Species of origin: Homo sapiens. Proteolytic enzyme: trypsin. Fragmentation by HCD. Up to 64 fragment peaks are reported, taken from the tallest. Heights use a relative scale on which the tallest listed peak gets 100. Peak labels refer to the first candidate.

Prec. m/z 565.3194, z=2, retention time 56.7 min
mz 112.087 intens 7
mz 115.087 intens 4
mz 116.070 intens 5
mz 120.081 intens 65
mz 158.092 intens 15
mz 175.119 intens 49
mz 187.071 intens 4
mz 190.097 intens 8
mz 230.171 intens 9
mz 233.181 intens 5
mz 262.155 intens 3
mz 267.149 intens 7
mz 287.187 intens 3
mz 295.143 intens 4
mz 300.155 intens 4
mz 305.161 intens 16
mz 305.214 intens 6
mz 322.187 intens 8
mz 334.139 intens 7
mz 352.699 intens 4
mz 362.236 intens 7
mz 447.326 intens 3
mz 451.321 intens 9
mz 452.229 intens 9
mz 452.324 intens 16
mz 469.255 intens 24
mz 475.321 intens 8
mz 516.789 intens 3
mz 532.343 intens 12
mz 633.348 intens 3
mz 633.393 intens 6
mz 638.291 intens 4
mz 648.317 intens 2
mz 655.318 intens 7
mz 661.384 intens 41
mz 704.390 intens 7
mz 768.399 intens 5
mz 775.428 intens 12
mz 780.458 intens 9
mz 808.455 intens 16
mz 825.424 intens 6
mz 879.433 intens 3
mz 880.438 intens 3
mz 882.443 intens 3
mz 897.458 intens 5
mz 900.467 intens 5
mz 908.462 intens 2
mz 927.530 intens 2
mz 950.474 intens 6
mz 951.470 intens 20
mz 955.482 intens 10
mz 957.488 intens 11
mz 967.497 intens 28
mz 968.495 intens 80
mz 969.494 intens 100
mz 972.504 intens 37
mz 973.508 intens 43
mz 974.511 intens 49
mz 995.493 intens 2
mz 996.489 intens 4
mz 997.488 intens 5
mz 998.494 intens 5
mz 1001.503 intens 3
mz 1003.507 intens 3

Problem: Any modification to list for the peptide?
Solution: Yes, this peptide carries a TMTpro tag on the N-terminus.

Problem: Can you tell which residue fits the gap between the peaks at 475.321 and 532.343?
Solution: With a residue mass of 57.021, glycine (G) matches the gap of 57.022.

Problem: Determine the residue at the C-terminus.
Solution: Arginine [R].

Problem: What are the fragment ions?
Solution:
mz,ion
120.08,imm(F)
175.12,y1
661.38,b4
469.26,y3
305.16,y2-17
808.46,b5
158.09,y1-17
532.34,b3
780.46,a5
452.23,y3-17
475.32,b2
322.19,y2
112.09,imm(R-17)
334.14,int(GEF)
362.24,b1
655.32,y5
633.39,a4
305.21,tag ion
768.40,y6
638.29,y5-17
300.16,int(IGE)
447.33,a2

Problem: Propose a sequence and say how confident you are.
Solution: [+304.2071]-GIGEFFR (very strong, 99%)

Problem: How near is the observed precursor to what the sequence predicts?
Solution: Calculation gives m/z 565.3199, hence an error of -0.9 ppm.